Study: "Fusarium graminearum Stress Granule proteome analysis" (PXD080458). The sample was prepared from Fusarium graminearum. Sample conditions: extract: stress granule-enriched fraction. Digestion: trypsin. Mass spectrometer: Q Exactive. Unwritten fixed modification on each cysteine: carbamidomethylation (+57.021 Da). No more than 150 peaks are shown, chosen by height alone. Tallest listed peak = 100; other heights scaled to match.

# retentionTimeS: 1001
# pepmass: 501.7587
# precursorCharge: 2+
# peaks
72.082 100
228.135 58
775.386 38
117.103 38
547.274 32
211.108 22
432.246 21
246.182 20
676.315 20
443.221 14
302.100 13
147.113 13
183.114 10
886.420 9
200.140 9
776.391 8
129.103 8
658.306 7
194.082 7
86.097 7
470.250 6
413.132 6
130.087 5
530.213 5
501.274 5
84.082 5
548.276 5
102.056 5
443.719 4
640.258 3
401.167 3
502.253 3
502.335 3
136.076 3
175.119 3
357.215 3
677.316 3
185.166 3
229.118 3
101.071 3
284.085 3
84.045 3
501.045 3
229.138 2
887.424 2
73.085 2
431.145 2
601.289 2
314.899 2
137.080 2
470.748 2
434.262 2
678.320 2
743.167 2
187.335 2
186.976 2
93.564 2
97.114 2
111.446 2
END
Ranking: {"VQVEDGEVK": "near certain, 99%"}
Modifications: none; Molecular formula: C42H71N11O17; Theoretical neutral mass: 1001.5029 Da; Mass error: -0.1 ppm; Explained intensity: 77%; Bond coverage: 6 of 8; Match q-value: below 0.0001; Measured neutral mass: 1001.503 Da; Residues the ladder does not order: V1-Q2, G6-E7
Annotation: 72.082 -> immonium V, 73.085 -> immonium V iso1, 84.045 -> immonium E-H2O, 84.082 -> immonium K-NH3, 101.071 -> immonium Q, 102.056 -> immonium E, 129.103 -> y1-H2O, 130.087 -> y1-NH3, 147.113 -> y1, 200.140 -> a2, 211.108 -> b2-NH3, 228.135 -> b2, 229.118 -> int(VE), 229.138 -> b2 iso1, 246.182 -> y2, 302.100 -> int(EDG), 357.215 -> y3-H2O, 401.167 -> int(VEDG), 431.145 -> int(EDGE), 432.246 -> y4, 443.221 -> y8-H2O^2, 443.719 -> y8-H2O^2 iso1, 547.274 -> y5, 548.276 -> y5 iso1, 658.306 -> y6-H2O, 676.315 -> y6, 677.316 -> y6 iso1, 678.320 -> y6 iso2, 775.386 -> y7, 776.391 -> y7 iso1, 886.420 -> y8-NH3, 887.424 -> y8-NH3 iso1